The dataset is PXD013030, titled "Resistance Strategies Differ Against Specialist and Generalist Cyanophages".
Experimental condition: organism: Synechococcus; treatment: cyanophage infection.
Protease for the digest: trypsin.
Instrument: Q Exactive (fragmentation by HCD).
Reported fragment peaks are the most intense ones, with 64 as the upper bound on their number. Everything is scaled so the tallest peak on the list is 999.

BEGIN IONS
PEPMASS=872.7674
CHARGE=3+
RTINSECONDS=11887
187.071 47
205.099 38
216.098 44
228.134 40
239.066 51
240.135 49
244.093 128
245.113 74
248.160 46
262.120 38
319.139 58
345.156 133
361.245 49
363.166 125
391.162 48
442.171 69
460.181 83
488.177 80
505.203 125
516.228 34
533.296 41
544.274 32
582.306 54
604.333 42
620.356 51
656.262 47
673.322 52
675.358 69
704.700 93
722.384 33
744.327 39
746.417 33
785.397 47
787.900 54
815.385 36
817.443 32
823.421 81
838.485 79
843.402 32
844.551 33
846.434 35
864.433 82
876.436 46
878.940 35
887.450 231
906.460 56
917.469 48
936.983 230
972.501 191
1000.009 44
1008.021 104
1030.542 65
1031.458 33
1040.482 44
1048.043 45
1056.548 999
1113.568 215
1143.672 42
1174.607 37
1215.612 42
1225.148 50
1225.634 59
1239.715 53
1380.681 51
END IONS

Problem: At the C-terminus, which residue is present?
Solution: Lysine (K).

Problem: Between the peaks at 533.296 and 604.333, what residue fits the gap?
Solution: Peak-to-peak difference 71.037; matches alanine (A), residue mass 71.037.

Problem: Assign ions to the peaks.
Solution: 187.071 [b(2)+], 205.099 [int GF], 216.098 [a(3)+], 228.134 [int VQ], 240.135 [int PAA], 244.093 [b(3)+], 248.160 [y(2)+], 262.120 [int FN], 319.139 [int GFN], 361.245 [y(3)+], 363.166 [a(4)+], 391.162 [b(4)+], 488.177 [b(5)-NH3+], 505.203 [b(5)+], 533.296 [y(5)+], 604.333 [y(6)+], 656.262 [b(7)-NH3+], 722.384 [y(15)++], 744.327 [b(8)+], 787.900 [y(16)++], 817.443 [y(9)+], 823.421 [y(17)++], 843.402 [b(9)+], 878.940 [y(18)-NH3++], 887.450 [y(18)++], 936.983 [y(19)++], 972.501 [y(20)++], 1008.021 [y(21)++], 1048.043 [y(22)-NH3++], 1056.548 [y(22)++], 1113.568 [y(23)++], 1215.612 [y(25)++]

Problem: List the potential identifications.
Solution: ADGFNPAAVQAMINRGDAAAAAGDLTK 99%